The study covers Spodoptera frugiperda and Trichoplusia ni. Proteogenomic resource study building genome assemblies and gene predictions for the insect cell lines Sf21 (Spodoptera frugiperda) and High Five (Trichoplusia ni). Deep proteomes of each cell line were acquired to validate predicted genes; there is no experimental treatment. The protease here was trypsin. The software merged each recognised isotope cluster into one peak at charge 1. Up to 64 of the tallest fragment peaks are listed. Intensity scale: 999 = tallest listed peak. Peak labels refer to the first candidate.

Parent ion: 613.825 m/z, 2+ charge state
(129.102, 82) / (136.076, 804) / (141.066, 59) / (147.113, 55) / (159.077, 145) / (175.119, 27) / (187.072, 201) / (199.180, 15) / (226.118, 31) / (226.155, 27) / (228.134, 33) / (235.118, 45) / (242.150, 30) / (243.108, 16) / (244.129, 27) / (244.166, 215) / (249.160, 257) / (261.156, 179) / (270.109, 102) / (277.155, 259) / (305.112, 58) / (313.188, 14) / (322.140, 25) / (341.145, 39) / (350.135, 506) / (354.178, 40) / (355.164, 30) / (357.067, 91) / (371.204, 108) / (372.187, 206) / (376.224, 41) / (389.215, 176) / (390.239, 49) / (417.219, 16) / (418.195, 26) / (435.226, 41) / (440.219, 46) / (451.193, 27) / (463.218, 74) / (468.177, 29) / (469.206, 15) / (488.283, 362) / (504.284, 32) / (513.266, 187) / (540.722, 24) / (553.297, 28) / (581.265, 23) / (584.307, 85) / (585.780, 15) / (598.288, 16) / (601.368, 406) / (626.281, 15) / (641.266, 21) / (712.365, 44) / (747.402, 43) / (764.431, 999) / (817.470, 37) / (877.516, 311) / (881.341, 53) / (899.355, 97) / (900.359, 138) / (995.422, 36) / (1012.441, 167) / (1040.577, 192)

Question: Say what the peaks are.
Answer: 147.11 [y1 +K], 261.16 [y2 +N], 389.22 [y3 +Q], 488.28 [y4 +V], 601.37 [y5 +L], 764.43 [y6 +Y], 877.52 [y7 +L], 1040.58 [y8 +Y], 187.07 [b2 +GE], 350.14 [b3 +Y], 463.22 [b4 +L], 626.28 [b5 +Y], 129.10 [y1-H2O], 244.13 [y2-NH3], 371.20 [y3-H2O], 372.19 [y3-NH3], 747.40 [y6-NH3], 159.08 [a2], 322.14 [a3], 435.23 [a4], 598.29 [a5], 228.13 [internal VQ], 243.11 [internal QN], 249.16 [internal YL-CO], 277.16 [internal YL], 376.22 [internal YLV], 390.24 [internal LYL], 440.22 [internal YLY], 504.28 [internal YLVQ], 136.08 [Y immonium]

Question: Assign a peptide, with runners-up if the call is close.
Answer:
1. GEYLYLVQNK (very strong)